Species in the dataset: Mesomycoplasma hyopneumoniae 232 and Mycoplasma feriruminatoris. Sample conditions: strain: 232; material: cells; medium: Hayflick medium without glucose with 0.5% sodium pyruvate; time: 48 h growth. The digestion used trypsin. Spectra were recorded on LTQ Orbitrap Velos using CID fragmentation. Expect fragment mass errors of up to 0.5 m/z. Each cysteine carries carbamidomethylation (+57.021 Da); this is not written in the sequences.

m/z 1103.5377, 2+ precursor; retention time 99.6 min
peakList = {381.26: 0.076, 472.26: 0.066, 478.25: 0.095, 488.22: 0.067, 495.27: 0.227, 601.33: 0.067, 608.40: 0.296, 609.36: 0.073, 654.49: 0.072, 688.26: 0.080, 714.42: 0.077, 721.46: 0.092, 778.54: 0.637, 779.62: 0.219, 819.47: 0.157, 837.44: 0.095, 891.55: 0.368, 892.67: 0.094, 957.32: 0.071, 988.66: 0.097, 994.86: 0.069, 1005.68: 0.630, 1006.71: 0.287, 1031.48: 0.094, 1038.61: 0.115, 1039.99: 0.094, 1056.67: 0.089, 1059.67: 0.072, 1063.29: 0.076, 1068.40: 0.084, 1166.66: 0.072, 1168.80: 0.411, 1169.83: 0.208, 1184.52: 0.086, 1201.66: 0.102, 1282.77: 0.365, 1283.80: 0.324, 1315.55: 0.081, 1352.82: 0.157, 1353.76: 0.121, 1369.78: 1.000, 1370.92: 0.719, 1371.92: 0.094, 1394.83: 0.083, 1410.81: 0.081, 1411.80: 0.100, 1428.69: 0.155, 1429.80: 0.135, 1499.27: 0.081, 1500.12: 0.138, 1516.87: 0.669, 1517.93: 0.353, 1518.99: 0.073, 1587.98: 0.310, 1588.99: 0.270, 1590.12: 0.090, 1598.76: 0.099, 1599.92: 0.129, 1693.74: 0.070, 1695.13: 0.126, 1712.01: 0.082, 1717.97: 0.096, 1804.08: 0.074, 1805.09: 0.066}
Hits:
1. LSSDSEAFSNYNLGLLNSFK: 99%
Error: +0.8 ppm | Intensity explained: 82% | Residues whose order the peaks leave open: L1-D4, S5-E6, S18-K20
Interpreted peaks:
| m/z | ion |
|---|---|
| 381.26 | y3 |
| 472.26 | b5-H2O |
| 478.25 | y4-NH3 |
| 495.27 | y4 |
| 601.33 | b6-H2O |
| 608.40 | y5 |
| 609.36 | y5 M+1 |
| 721.46 | y6 |
| 778.54 | y7 |
| 779.62 | y7 M+1 |
| 819.47 | b8-H2O |
| 837.44 | b8 |
| 891.55 | y8 |
| 892.67 | y8 M+1 |
| 988.66 | y9-NH3 |
| 1005.68 | y9 |
| 1006.71 | y9 M+1 |
| 1038.61 | b10 |
| 1168.80 | y10 |
| 1169.83 | y10 M+1 |
| 1184.52 | b11-NH3 |
| 1201.66 | b11 |
| 1282.77 | y11 |
| 1283.80 | y11 M+1 |
| 1315.55 | b12 |
| 1352.82 | y12-NH3 |
| 1353.76 | y12-NH3 M+1 |
| 1369.78 | y12 |
| 1370.92 | y12 M+1 |
| 1428.69 | b13 |
| 1429.80 | b13 M+1 |
| 1516.87 | y13 |
| 1517.93 | y13 M+1 |
| 1587.98 | y14 |
| 1588.99 | y14 M+1 |
| 1598.76 | b15 |
| 1693.74 | b16-H2O |
| 1712.01 | b16 |
| 1804.08 | y16 |
| 1805.09 | y16 M+1 |